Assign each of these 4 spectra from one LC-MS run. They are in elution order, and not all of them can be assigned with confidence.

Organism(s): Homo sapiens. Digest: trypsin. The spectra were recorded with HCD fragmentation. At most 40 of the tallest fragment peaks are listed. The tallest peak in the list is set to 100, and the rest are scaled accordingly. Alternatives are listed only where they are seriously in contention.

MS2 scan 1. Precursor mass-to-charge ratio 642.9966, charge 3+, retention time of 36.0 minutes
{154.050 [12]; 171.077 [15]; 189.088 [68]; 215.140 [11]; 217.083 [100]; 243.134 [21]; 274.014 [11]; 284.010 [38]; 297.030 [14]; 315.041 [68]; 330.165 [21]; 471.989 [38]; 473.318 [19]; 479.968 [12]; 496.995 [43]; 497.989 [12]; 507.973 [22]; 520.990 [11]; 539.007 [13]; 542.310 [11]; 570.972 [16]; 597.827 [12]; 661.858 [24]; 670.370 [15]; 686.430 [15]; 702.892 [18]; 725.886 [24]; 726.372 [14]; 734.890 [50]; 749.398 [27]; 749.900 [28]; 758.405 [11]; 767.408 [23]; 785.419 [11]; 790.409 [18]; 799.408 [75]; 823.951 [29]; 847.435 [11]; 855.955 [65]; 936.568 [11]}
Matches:
- SELEEQQM[+15.9949]HLNVGLRK, 99%
What each peak is: y4 at 473.318; y6 at 686.430; y8 at 936.568; y9 2+ at 542.310; y11 2+ at 670.370; y12 2+ at 734.890; y13 2+ at 799.408; y14 2+ at 855.955; y14 3+ at 570.972; b2 at 217.083; b3 at 330.165; y10-NH3 2+ at 597.827; y11-NH3 2+ at 661.858; y12-CH4SO 2+ at 702.892; y12-H2O 2+ at 725.886; y12-NH3 2+ at 726.372; y13-CH4SO 2+ at 767.408; y13-H2O 2+ at 790.409; y14-CH4SO 2+ at 823.951; y14-NH3 2+ at 847.435; a2 at 189.088; EL-CO internal at 215.140; EL internal at 243.134

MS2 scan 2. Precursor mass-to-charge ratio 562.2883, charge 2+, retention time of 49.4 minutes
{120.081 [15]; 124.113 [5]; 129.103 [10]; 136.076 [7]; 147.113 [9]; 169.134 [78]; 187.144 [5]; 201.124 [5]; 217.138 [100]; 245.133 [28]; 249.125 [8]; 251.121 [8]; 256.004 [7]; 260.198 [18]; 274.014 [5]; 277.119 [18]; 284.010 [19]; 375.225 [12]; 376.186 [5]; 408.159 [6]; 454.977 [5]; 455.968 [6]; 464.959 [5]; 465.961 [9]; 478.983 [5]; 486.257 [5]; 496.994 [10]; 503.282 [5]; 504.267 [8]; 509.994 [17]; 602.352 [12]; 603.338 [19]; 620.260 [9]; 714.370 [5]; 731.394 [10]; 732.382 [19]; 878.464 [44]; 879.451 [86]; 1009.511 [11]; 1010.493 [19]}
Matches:
- IMFEVQ[+0.9840]DLK, 99%
What each peak is: y1 at 147.113; y2 at 260.198; y3 at 375.225; y4 at 504.267; y5 at 603.338; y6 at 732.382; y7 at 879.451; y8 at 1010.493; b2 at 245.133; y1-H2O at 129.103; y4-H2O at 486.257; y6-H2O at 714.370; a2 at 217.138; FE-CO internal at 249.125; FE internal at 277.119; FEV internal at 376.186; MFE internal at 408.159; imm. F at 120.081

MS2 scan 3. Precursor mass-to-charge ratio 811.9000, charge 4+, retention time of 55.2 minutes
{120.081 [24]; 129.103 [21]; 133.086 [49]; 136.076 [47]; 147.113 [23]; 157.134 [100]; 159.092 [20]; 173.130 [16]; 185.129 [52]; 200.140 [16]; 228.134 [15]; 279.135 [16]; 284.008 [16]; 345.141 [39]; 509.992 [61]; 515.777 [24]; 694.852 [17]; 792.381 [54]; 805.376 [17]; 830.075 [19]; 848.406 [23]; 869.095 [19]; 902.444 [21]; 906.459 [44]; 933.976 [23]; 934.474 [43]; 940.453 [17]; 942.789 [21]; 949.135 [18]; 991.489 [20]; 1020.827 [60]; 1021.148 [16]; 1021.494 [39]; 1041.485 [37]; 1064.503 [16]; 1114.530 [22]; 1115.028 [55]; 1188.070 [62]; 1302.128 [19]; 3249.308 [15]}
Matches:
- ALSEQINIFFDYSGRDLEDKEGEIQ[+0.9840]AGAK, 90%
What each peak is: y1 at 147.113; y13 2+ at 694.852; y17 2+ at 902.444; y19 2+ at 1041.485; y20 2+ at 1115.028; y23 2+ at 1302.128; y27 3+ at 1020.827; b2 at 185.129; y1-H2O at 129.103; y2-H2O at 200.140; a2 at 157.134; SEQ internal at 345.141; imm. F at 120.081; imm. Y at 136.076

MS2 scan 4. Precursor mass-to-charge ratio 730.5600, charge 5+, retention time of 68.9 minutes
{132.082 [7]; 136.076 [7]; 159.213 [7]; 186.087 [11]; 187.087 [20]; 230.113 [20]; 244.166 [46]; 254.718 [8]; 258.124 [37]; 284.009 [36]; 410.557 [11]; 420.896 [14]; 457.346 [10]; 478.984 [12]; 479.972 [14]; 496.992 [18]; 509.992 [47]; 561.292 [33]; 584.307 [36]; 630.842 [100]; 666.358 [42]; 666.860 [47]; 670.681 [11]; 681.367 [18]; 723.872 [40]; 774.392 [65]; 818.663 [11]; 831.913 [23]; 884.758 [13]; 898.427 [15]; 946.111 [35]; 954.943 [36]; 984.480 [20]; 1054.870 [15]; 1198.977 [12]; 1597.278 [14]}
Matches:
- AWTQVLLGQAEDKAEVDMDTDAPQVSHKPGGEPK picked at isotope +1, 80%
- AWTQVLLGQ[+0.9840]AEDKAEVDMDTDAPQVSHKPGGEPK, 5%
- none of these, 15%
What each peak is (best match): y2 at 244.166; y6 at 584.307; y12 2+ at 630.842; y12 3+ at 420.896; y13 2+ at 666.358; y14 2+ at 723.872; y15 2+ at 774.392; y16 2+ at 831.913; y18 2+ at 954.943; y27 3+ at 946.111; b2 at 258.124; b6-H2O at 681.367; b18-H2O 2+ at 984.480; GQ internal at 186.087; TQ internal at 230.113; y13 2+ 13C at 666.860